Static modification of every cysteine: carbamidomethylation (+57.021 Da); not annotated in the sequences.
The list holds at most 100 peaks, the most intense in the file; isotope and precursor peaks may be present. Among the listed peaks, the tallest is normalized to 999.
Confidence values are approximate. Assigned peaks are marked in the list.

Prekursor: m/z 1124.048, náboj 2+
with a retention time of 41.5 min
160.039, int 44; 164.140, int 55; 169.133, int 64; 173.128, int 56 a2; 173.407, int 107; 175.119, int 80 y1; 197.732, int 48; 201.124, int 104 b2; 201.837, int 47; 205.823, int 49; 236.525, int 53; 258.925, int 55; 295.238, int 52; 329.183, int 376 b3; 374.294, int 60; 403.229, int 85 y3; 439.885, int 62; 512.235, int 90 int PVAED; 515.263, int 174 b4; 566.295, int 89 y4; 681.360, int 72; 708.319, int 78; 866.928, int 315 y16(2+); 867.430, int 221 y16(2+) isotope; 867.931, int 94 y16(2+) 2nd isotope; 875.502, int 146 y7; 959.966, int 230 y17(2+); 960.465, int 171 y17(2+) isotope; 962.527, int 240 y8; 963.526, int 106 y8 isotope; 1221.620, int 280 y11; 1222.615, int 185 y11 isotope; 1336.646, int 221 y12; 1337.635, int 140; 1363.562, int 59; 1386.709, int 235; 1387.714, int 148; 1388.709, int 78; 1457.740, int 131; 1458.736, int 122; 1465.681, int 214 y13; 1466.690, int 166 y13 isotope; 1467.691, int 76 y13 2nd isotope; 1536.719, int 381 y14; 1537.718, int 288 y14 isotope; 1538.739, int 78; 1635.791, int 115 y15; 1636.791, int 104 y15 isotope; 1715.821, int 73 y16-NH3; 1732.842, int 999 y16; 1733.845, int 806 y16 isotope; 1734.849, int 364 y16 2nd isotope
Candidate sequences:
1) SLQWPVAEDGSDSPVLYLDR (prob. 0.99)
Modifications: none
Theoretical neutral mass: 2246.0855 Da
Explained intensity: 79%
Bond coverage: 13 of 19
Source protein: Putative formate dehydrogenase (FEAC_13830, A0A0D8FUU6)
Location: 775-794
Organism: Ferrimicrobium acidiphilum
Measured neutral mass: 2246.081 Da

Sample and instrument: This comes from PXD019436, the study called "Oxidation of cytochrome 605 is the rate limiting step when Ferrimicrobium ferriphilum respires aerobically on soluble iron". Sample source (organism): Ferrimicrobium acidiphilum DSM 19497. Digestion protease: trypsin. For these measurements the instrument was Orbitrap Fusion and fragmentation was done by HCD.